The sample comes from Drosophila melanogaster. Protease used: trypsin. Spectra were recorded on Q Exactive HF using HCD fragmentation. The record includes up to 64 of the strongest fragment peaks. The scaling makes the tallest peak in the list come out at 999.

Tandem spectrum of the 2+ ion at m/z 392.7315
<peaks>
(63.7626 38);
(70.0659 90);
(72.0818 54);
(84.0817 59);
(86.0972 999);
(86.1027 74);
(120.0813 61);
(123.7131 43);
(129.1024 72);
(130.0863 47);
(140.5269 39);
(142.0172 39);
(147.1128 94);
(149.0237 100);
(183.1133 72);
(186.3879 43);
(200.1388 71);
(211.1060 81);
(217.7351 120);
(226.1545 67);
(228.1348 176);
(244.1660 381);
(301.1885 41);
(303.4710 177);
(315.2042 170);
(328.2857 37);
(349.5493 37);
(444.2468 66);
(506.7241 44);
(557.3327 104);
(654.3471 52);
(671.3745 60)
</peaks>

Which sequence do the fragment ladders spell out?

Precursor record: m/z 392.7315 | charge 2+ | neutral mass 783.448 Da.

y series, C-terminal end first, starting from the mass of water plus a proton (19.018):
y1 147.1128: +128.0950 = K
y2 244.1660: +97.0532 = P
y3 315.2042: +71.0382 = A
y4 444.2468: +129.0426 = E
y5 557.3327: +113.0859 = L/I
y6 671.3745: +114.0418 = N
What is left from the last y ion to MH+: 113.08 = L/I

The spectrum matches LNLEAPK, whose calculated mass is 783.449 Da. The masses do not tell L from I, so that choice is not read from the ladders.

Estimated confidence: almost certain
Identified fragments: Imm-P (70.0659); Imm-K-NH3 (84.0817); Imm-L/I (86.0972); y1-H2O (129.1024); y1-NH3 (130.0863); y1 (147.1128); a2 (200.1388); b2-NH3 (211.1060); y2-H2O (226.1545); b2 (228.1348); y2 (244.1660); y3 (315.2042); y4 (444.2468); y5 (557.3327); y6-NH3 (654.3471); y6 (671.3745)